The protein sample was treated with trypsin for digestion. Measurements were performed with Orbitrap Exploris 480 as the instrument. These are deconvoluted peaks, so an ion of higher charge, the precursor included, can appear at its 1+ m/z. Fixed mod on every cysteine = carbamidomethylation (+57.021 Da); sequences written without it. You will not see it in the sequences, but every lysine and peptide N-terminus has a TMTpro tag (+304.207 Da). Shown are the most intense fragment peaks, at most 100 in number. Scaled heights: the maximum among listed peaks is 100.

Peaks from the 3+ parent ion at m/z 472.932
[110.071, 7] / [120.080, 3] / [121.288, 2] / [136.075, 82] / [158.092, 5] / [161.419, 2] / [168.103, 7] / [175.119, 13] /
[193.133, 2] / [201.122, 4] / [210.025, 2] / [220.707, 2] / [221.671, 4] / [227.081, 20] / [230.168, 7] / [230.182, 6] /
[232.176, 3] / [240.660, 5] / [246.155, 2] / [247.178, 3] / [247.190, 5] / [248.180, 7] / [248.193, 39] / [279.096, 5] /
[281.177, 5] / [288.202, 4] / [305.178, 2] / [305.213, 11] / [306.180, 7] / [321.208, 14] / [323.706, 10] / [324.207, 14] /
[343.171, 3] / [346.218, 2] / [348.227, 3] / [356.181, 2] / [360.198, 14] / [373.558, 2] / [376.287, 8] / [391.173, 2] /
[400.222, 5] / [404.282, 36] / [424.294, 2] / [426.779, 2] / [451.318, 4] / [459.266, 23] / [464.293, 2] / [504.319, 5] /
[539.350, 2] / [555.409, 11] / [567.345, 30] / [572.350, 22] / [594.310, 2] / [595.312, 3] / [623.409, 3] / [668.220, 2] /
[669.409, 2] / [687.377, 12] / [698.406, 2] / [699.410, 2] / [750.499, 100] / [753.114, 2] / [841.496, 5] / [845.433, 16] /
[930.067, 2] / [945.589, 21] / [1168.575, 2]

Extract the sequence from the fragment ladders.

Given a precursor m/z of 472.932 and a charge of 3+, the neutral mass equals 1415.774 Da.

Start at 19.018 (water plus a proton) and follow the y series from the C-terminus:
y1 175.119: +156.101 = R
y2 246.155: +71.036 = A
y3 360.198: +114.043 = N
y4 459.266: +99.068 = V
y5 572.350: +113.084 = L/I
y6 687.377: +115.027 = D
From: last y ion; to: whole peptide (MH+); difference: 729.40 = a gap of unknown composition

Start at 1.007 (a proton) and follow the b series from the N-terminus:
b1 404.282: +403.275 = V with the terminal +304.21
b2 567.345: +163.063 = Y
b4 845.433: +278.088 = maybe D + Y, or M + M(+15.99); order not shown

Across the two ladders, b 567.345 to the complement of y 687.377: 163.07 = Y

Sequence matched: VYYDLVNAR (theoretical mass 1415.773 Da). Note that the steps do not separate L from I.

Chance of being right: 99%
Fragment assignments: immonium Y 136.075, b1 404.282, b2 567.345, y4 459.266, y5 572.350, b4 845.433, y3 360.198, y1 175.119, y6 687.377, tag ion 305.213, a1 376.287, int(YD) 279.096, y1-NH3 158.092, y3-NH3 343.171, a2 539.350, y2 246.155